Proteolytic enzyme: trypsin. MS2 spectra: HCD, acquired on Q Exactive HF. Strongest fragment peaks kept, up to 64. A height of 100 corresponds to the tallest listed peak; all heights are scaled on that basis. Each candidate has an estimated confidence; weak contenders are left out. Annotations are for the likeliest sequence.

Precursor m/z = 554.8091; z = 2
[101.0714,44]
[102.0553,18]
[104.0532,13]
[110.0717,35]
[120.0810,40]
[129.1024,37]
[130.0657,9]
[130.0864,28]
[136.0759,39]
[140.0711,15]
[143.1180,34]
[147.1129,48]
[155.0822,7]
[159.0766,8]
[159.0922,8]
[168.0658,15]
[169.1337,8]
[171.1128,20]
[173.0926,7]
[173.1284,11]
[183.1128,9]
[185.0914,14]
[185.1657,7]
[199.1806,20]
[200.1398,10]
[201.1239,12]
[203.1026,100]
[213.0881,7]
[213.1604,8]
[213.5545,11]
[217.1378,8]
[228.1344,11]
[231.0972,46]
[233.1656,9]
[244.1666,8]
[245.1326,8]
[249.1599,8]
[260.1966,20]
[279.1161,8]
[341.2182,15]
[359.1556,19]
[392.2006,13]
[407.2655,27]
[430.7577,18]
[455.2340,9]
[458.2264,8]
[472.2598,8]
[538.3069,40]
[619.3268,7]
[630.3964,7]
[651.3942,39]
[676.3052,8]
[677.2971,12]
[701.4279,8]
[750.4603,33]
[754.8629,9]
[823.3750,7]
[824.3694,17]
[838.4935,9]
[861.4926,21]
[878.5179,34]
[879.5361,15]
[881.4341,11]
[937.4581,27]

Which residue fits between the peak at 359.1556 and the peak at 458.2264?
The gap equals 99.0708 and corresponds to valine (V), which has a residue mass of 99.0684.

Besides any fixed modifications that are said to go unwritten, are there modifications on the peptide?
None.

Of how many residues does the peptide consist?
A total of 9 residues.

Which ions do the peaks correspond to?
147.1129 y1, 260.1966 y2, 407.2655 y3, 538.3069 y4, 651.3942 y5, 750.4603 y6, 878.5179 y7, 231.0972 b2, 359.1556 b3, 458.2264 b4, 129.1024 y1-H2O, 130.0864 y1-NH3, 861.4926 y7-NH3, 213.0881 b2-H2O, 203.1026 a2, 185.1657 VI-CO internal, 200.1398 QV-CO internal, 213.1604 VI internal, 217.1378 IM-CO internal, 228.1344 QV internal, 245.1326 IM internal, 279.1161 MF internal, 341.2182 QVI internal, 392.2006 IMF internal, 472.2598 QVIM internal, 101.0714 immonium Q, 102.0553 immonium E, 104.0532 immonium M, 120.0810 immonium F

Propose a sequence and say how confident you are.
TEQVIMFLK, probability 99%

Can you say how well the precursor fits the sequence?
Calculated m/z: 554.8072; error: +3.5 ppm.

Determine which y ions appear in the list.
y1, y2, y3, y4, y5, y6 and y7.